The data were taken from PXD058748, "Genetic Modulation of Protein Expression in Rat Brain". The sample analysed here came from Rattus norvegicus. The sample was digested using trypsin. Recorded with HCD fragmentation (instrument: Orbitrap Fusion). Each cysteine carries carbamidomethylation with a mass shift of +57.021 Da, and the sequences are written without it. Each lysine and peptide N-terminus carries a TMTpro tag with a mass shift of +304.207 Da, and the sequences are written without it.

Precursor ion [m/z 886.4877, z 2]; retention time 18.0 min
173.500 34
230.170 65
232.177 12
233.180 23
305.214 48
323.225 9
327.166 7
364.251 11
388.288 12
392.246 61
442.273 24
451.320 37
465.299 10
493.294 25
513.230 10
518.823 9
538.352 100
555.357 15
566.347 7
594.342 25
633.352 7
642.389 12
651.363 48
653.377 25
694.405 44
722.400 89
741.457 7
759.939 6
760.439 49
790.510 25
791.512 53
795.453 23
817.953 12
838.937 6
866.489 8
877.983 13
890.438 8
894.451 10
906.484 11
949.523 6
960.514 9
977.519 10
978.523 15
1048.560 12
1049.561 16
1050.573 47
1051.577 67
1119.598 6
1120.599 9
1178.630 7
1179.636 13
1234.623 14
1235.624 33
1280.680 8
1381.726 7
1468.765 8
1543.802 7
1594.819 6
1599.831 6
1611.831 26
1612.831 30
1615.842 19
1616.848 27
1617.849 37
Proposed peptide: STTGAPSAAADSK (confidence 99%)
Mods: only the fixed ones
Formula: C62[13C]14H128N16[15N]4O27
Theoretical neutral mass: 1770.9609 Da
Protein: E3 ubiquitin-protein ligase (Hectd1, D3ZLS5)
Residues: 259-271
Species: Rattus norvegicus
Neutral mass: 1770.961 Da
Residues whose order the peaks leave open: P6-S7
Marked peaks: 538.352 [y2] | 722.400 [b5] | 392.246 [b1] | 651.363 [b4] | 305.214 [tag ion] | 1050.573 [y8] | 694.405 [a5] | 451.320 [y1] | 594.342 [b3] | 653.377 [y3] | 493.294 [b2] | 795.453 [y5] | 1234.623 [b11] | 1048.560 [b9] | 906.484 [b7] | 364.251 [a1] | 977.519 [b8] | 513.230 [int(PSAAAD)] | 465.299 [a2] | 866.489 [y6] | 327.166 [int(TGAP)] | 566.347 [a3] | 1178.630 [y10] | 633.352 [b4-H2O] | 949.523 [a8] | 1119.598 [b10]